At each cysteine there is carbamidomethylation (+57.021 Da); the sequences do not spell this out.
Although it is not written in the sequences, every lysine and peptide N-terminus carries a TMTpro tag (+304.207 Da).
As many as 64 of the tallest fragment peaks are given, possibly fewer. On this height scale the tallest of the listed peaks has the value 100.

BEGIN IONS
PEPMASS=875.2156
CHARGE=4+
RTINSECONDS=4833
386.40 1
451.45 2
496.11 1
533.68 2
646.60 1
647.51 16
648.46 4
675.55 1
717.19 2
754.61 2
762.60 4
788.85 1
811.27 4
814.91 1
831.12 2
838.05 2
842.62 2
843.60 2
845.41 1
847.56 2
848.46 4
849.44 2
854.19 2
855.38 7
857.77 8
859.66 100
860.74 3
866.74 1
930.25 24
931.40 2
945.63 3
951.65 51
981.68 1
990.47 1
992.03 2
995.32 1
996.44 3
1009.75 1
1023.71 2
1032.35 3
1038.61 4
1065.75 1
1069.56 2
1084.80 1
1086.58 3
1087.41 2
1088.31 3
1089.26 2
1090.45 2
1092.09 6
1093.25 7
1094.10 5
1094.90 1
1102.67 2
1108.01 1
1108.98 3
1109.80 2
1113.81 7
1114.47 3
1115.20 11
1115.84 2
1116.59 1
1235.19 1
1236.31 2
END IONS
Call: LNDFRDEQIGQLQELM(+15.99)QEATKPNR
Est. probability: 90%
Modified residues: oxidation on M16
Calculated mass: 3496.8230 Da
Precursor mass error: +3.0 ppm
Matched intensity: 20%
Backbone bonds with an ion: 1 of 23
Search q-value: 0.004
From protein: Succinate dehydrogenase assembly factor 3, mitochondrial (SDHAF3, Q9NRP4)
Residues: 90-113
Species: Homo sapiens
Order not fixed by the main ion series: L1-D3, F4-R24
Assignments:
- y21^3, 951.65
- b3, 647.51
- b3 13C, 648.46

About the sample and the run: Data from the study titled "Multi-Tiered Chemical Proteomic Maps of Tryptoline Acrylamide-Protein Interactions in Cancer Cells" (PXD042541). Sampled organism(s): Homo sapiens. Human cancer cells treated with alkynylated stereoprobes; labelled proteins enriched and analysed by multiplexed chemoproteomic LC-MS/MS on Orbitrap Fusion/Eclipse. Sample details: strain: Ramos; material: cells. The protease here was trypsin. Fragmentation: CID. The fragment scans are low resolution (about ±0.5 m/z).